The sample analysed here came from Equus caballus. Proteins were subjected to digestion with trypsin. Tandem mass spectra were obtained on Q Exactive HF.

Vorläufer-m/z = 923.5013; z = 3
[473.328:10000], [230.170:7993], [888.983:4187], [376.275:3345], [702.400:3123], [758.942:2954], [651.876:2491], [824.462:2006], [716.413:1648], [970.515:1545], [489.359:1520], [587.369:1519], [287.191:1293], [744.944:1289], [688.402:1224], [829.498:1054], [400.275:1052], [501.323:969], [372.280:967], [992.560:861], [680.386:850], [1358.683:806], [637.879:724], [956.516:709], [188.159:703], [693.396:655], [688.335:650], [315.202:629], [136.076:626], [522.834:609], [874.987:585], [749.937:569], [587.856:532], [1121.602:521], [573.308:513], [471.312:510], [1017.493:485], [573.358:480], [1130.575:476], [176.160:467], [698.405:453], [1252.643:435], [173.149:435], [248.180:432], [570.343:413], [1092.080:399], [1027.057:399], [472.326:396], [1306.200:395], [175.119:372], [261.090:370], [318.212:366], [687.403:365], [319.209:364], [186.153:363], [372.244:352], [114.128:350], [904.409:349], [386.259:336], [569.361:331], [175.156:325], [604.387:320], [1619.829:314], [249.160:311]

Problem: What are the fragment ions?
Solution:
* 376.275 = y1
* 473.328 = y2
* 587.369 = y3
* 716.413 = y4
* 829.498 = y5
* 992.560 = y6
* 1121.602 = y7
* 1252.643 = y8
* 287.191 = b1
* 400.275 = b2
* 501.323 = b3
* 687.403 = b4
* 522.834 = b5++
* 651.876 = b7++
* 702.400 = b8++
* 758.942 = b9++
* 824.462 = b10++
* 888.983 = b11++
* 970.515 = b12++
* 1027.057 = b13++
* 569.361 = y3-H2O
* 570.343 = y3-NH3
* 698.405 = y4-H2O
* 693.396 = b8-H2O++
* 749.937 = b9-H2O++
* 372.280 = a2
* 261.090 = internal ME
* 136.076 = Y immonium
* 230.170 = cleaved tag

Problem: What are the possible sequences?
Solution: [TMT6plex]-GITWK[TMT6plex]EETLMEYLENPK[TMT6plex] - confident

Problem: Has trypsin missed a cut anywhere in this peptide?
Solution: 1 found, after K5.

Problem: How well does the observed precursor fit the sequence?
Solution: -9.2 ppm, based on a calculated m/z of 923.5098.